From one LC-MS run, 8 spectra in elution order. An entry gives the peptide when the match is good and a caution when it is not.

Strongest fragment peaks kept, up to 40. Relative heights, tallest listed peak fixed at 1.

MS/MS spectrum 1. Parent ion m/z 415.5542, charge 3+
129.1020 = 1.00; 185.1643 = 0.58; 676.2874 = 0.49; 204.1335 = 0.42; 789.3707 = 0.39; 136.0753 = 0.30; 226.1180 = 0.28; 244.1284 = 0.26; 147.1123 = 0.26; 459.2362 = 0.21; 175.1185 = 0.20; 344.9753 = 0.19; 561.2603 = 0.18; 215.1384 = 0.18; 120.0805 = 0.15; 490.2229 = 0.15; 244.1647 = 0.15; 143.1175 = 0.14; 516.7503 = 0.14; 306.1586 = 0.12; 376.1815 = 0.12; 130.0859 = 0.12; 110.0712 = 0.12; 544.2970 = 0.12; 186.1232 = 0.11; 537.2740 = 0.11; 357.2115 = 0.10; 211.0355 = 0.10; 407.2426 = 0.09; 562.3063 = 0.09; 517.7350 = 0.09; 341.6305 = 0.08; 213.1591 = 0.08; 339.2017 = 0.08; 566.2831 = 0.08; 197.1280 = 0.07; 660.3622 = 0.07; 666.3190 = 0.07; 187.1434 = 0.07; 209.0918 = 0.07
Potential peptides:
1. LVDKIDANGDGK | 0.99
PTMs: none; Elemental formula: C52H89N15O20; Precursor mass error: -0.0 ppm; Stretches of unproven order: G9-D10
Marked peaks:
129.1020	y1-18
130.0859	y1-17
147.1123	y1
185.1643	a2
186.1232	y2-18
204.1335	y2
213.1591	b2
244.1284	int DK
357.2115	int DKI
376.1815	y4
459.2362	y9^2
490.2229	y5
516.7503	y10^2
561.2603	y6
566.2831	y11^2
676.2874	y7
789.3707	y8

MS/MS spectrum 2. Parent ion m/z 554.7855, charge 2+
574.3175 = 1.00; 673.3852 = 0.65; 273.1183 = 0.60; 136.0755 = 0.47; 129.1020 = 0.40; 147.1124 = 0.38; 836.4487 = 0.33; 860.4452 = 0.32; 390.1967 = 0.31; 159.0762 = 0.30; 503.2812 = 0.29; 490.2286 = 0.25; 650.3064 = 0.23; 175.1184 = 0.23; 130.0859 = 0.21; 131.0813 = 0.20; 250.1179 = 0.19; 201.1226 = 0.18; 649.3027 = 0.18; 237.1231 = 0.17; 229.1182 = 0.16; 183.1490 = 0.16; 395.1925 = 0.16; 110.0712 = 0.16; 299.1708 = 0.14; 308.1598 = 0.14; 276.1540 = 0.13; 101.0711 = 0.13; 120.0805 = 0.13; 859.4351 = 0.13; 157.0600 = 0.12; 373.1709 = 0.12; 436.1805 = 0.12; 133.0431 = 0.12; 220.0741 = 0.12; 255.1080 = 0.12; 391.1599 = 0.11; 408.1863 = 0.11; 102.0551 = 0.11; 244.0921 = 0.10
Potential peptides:
1. TGNYVALNEK | 0.99
PTMs: none; Elemental formula: C48H77N13O17; Precursor mass error: +0.4 ppm; Stretches of unproven order: T1-G2
Marked peaks:
102.0551	imm(E)
129.1020	y1-18
130.0859	y1-17
131.0813	a2
136.0755	imm(Y)
147.1124	y1
159.0762	b2
244.0921	int NE
255.1080	b3-18
273.1183	b3
276.1540	y2
299.1708	int ALN
373.1709	y3-17
390.1967	y3
408.1863	a4
436.1805	b4
503.2812	y4
574.3175	y5
673.3852	y6
836.4487	y7

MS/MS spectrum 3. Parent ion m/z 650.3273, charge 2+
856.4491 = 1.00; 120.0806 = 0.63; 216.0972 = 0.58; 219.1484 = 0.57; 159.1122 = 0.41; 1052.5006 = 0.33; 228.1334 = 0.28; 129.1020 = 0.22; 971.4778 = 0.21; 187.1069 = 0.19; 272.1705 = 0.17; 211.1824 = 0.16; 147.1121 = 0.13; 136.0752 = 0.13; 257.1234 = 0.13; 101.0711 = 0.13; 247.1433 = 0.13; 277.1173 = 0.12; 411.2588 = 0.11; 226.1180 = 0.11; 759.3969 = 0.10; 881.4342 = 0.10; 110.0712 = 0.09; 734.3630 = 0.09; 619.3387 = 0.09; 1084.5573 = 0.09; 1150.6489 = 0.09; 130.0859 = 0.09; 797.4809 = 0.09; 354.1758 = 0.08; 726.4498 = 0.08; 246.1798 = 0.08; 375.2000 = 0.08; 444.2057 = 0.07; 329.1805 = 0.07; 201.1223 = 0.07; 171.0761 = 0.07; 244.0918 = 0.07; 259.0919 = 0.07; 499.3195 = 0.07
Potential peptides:
1. TNLDPSASIEPR | 0.90
PTMs: none; Elemental formula: C54H90N16O21; Precursor mass error: -5.1 ppm; Stretches of unproven order: T1-N2, S6-E10, P11-R12
Marked peaks:
216.0972	b2
272.1705	y2
329.1805	b3
444.2057	b4
759.3969	y7
856.4491	y8
881.4342	b9-18
971.4778	y9
1084.5573	y10

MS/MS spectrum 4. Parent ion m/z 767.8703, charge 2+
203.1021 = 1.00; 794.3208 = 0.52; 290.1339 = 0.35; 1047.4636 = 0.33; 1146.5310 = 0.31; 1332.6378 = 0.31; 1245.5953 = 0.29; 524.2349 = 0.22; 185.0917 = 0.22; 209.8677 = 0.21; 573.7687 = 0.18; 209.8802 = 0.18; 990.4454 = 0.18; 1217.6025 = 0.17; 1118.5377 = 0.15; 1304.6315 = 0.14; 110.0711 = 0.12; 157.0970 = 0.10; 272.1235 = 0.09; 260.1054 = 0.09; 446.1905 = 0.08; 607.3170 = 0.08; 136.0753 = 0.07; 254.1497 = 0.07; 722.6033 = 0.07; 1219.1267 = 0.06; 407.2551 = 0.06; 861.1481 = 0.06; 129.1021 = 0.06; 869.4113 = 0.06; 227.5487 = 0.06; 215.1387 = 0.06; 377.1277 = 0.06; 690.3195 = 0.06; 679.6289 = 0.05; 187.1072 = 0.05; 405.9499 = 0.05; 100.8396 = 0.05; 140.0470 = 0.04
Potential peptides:
1. TTSRGDFIFYGDR | 0.75
2. other | 0.25
Marked peaks:
136.0753	imm(Y)
185.0917	b2-18
203.1021	b2
272.1235	b3-18
290.1339	b3
1217.6025	a11
1245.5953	b11
1332.6378	y11

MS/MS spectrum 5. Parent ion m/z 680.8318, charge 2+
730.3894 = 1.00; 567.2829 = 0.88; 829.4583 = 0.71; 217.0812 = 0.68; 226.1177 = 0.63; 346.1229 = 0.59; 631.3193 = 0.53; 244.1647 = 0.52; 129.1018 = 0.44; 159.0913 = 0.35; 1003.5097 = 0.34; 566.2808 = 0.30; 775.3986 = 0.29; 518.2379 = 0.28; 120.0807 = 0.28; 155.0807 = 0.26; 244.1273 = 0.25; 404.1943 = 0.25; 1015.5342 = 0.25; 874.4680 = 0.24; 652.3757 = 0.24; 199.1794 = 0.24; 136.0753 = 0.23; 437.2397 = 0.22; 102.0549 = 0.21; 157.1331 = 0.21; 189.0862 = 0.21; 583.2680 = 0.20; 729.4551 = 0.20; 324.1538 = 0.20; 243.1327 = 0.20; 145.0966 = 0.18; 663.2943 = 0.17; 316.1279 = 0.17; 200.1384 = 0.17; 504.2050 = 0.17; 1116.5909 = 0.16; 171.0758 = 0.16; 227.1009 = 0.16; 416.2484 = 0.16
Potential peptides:
1. TDEWVVLNC[Carbamidomethyl]PK | 0.99
PTMs: carbamidomethylation on C9; Elemental formula: C60H93N15O19S; Precursor mass error: -0.2 ppm; Stretches of unproven order: T1-D2, P10-K11
Marked peaks:
102.0549	imm(E)
129.1018	y1-18
159.0913	imm(W)
189.0862	a2
217.0812	b2
244.1647	y2
316.1279	int EW
346.1229	b3
404.1943	y3
518.2379	y4
631.3193	y5
730.3894	y6
829.4583	y7
1015.5342	y8

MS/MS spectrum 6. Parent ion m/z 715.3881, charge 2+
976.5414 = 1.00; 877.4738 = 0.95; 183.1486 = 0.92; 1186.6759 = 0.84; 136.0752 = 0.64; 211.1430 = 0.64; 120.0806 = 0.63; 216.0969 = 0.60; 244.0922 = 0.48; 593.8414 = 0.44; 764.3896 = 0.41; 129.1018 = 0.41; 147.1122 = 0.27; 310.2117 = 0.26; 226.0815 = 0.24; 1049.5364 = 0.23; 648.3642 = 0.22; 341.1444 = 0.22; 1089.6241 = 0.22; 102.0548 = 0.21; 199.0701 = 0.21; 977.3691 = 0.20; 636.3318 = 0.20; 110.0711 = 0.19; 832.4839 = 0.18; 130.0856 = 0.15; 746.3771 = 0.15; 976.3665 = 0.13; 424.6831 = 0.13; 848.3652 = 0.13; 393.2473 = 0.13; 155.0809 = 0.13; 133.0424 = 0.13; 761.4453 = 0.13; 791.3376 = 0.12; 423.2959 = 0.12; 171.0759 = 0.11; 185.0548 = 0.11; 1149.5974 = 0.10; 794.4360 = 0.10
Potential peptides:
1. AGDPIVLVFENGAK | 0.90
PTMs: none; Elemental formula: C65H104N16O20; Precursor mass error: +0.3 ppm; Stretches of unproven order: A1-D3, V8-A13
Marked peaks:
102.0548	imm(E)
120.0806	imm(F)
129.1018	y1-18
130.0856	y1-17
147.1122	y1
183.1486	int PI-28
211.1430	int PI
216.0969	a3
226.0815	b3-18
244.0922	b3
310.2117	int PIV
341.1444	b4
423.2959	int PIVL
593.8414	y11^2
648.3642	b7-18
746.3771	y7-18
764.3896	y7
877.4738	y8
976.5414	y9
1089.6241	y10
1186.6759	y11

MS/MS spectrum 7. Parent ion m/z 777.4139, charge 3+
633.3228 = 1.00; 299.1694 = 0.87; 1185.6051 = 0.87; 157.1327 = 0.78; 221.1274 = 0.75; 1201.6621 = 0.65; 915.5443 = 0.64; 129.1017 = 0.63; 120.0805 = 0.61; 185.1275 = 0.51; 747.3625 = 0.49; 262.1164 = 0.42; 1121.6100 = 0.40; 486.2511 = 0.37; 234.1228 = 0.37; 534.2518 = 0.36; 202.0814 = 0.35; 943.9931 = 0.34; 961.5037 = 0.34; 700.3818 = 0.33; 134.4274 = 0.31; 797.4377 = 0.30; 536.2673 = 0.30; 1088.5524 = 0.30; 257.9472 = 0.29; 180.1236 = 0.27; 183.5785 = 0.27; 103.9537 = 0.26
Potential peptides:
1. LANFTILEKDPLEVNPM[Oxidation]EIK | 0.90
PTMs: oxidation on M17; Elemental formula: C105H172N24O33S; Precursor mass error: -1.7 ppm; Stretches of unproven order: L1-A2, F4-D10, L12-V14, M17-K20
Marked peaks:
120.0805	imm(F)
129.1017	y1-18
157.1327	a2
185.1275	b2
234.1228	int NF-28
262.1164	int NF
299.1694	b3
486.2511	int LEKD
536.2673	y4
633.3228	y5
747.3625	y6
1088.5524	y9
1121.6100	y10-64
1185.6051	y10

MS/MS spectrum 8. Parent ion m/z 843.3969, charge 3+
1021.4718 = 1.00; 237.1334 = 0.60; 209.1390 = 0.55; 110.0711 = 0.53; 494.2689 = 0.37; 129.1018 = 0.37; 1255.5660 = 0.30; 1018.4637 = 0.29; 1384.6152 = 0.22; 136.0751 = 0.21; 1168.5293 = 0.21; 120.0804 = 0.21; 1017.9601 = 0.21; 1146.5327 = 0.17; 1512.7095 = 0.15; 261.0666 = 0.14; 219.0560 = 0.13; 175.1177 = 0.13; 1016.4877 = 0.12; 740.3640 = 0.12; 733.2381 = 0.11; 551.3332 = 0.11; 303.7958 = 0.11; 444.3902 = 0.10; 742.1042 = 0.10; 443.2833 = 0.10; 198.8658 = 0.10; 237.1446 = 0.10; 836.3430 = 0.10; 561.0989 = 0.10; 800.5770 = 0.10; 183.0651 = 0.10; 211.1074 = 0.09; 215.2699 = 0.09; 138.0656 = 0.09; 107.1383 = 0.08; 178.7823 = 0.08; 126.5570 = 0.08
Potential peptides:
1. HVSGIPDYFKESFPEGFTWER | 0.90
PTMs: none; Elemental formula: C119H162N28O34; Precursor mass error: -4.7 ppm; Stretches of unproven order: H1-V2, S3-I5, P6-F9, P14-E20
Marked peaks:
110.0711	imm(H)
120.0804	imm(F)
136.0751	imm(Y)
175.1177	y1
209.1390	a2
237.1334	b2
494.2689	b5
1016.4877	b9
1017.9601	y16^2
1018.4637	y16^2+i
1021.4718	y8
1146.5327	y19^2
1168.5293	y9
1255.5660	y10
1384.6152	y11
1512.7095	y12

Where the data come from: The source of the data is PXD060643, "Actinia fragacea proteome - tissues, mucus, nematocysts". Organism: Actinia fragacea. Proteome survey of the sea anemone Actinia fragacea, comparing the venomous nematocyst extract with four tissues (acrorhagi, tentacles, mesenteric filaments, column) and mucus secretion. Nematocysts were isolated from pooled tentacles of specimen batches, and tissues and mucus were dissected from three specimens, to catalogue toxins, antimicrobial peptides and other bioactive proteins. Sample details: extract: SDT buffer protein extract, trypsin digest. Proteins were proteolysed with trypsin. The measurements were made on Q Exactive HF.